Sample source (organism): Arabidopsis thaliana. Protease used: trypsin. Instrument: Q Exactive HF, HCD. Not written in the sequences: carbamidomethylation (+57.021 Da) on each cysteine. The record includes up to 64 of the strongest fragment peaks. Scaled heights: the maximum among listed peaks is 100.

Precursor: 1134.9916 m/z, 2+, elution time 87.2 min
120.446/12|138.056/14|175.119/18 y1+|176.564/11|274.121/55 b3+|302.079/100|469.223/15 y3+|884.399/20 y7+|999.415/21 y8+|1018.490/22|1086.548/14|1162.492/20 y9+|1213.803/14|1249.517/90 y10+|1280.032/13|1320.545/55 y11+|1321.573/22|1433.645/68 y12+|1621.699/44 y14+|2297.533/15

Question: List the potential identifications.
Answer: AMALNM[+15.9949]GMLASYDQSAEYMR - high

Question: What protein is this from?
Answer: Mitochondrial dicarboxylate/tricarboxylate transporter DTC (DTC, Q9C5M0), residues 177 to 196 (shared; other genes: 1).